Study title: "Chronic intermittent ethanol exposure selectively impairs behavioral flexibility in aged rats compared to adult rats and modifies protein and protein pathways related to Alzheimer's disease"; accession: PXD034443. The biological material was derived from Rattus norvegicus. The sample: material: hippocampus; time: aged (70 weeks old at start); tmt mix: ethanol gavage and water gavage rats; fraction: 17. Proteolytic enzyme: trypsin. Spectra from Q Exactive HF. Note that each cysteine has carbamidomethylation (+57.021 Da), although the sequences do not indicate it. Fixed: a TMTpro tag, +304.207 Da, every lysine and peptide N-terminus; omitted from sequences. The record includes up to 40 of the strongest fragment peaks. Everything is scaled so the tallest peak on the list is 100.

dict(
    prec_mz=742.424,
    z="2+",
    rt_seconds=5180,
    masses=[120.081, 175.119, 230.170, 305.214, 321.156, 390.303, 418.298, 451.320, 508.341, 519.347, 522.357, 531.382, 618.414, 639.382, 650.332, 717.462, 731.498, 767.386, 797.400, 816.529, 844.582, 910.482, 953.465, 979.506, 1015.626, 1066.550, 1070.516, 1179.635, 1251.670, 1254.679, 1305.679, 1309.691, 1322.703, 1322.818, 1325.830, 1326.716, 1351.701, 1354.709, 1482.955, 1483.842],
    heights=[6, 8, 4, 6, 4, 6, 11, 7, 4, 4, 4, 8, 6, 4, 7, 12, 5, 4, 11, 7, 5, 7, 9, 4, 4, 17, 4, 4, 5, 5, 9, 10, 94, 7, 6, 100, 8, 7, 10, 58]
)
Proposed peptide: ILWVQAMYR [0.99]
Calculated monoisotopic mass: 1482.8342 Da
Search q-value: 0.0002
Matched peaks: 175.119 (y1), 767.386 (y6), 953.465 (y7), 1066.550 (y8), 418.298 (b1), 531.382 (b2), 717.462 (b3), 816.529 (b4), 1015.626 (b6), 321.156 (y2-NH3), 390.303 (a1), 1483.842 (parent), 305.214 (whole tag)
Looks chimeric with: TLVLLMGK (2+, m/z 741.98): 451.320 (y1), 508.341 (y2), 519.347 (b2), 618.414 (b3), 639.382 (y3), 731.498 (b4), 844.582 (b5)